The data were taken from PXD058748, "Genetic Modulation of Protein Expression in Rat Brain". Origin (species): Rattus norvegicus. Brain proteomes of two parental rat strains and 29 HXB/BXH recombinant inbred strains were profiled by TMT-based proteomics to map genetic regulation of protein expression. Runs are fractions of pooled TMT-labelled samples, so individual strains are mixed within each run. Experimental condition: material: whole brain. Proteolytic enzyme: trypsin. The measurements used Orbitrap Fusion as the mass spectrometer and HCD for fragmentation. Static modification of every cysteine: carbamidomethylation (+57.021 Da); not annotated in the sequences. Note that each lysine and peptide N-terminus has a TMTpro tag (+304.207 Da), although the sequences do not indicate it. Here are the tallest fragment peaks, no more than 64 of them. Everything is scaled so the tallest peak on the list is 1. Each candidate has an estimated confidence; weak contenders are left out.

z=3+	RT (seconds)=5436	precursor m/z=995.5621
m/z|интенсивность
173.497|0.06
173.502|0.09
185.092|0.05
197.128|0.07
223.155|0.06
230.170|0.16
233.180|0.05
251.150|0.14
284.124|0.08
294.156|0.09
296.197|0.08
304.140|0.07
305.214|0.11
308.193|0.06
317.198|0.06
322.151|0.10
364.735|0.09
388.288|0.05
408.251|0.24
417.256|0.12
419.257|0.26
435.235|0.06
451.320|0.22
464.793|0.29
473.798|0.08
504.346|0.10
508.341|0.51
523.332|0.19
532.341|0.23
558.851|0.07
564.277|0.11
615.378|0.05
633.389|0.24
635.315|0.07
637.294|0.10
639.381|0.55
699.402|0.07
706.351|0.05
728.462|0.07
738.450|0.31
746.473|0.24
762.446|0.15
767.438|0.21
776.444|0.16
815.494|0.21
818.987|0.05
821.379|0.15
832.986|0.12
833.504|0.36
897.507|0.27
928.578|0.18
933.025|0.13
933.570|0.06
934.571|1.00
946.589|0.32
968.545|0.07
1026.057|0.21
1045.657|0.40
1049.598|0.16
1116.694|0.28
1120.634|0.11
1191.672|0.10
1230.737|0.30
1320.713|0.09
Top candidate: NITLSLVANPSHLEAADPVVMGK 0.99
Elemental formula: C120[13C]14H224N30[15N]4O39S
Theoretical neutral mass: 2983.6662 Da
Precursor mass error: -0.6 ppm
Intensity explained: 78%
Backbone bonds with an ion: 19 of 22
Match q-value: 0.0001
From protein: 2-oxoglutarate dehydrogenase complex component E1 (Ogdh, Q5XI78)
Location: 365-387
Species: Rattus norvegicus
Order taken from the database: P10-H12, P18-V19
Peak assignments:
451.320  y1+
508.341  y2+
639.381  y3+
738.450  y4+
934.571  y6+
1049.598  y7+
1120.634  y8+
1191.672  y9+
1320.713  y10+
419.257  b1+
532.341  b2+
633.389  b3+
746.473  b4+
833.504  b5+
946.589  b6+
1045.657  b7+
1116.694  b8+
1230.737  b9+
776.444  b12++
832.986  b13++
897.507  b14++
933.025  b15++
968.545  b16++
1026.057  b17++
615.378  b3-H2O+
728.462  b4-H2O+
815.494  b5-H2O+
928.578  b6-H2O+
767.438  b12-H2O++
504.346  a2+
185.092  internal PS
197.128  internal PV
223.155  internal HL-CO
251.150  internal HL
284.124  internal ADP
296.197  internal PVV
304.140  internal PSH-H2O
322.151  internal PSH
435.235  internal PSHL
564.277  internal PSHLE
635.315  internal PSHLEA
305.214  cleaved tag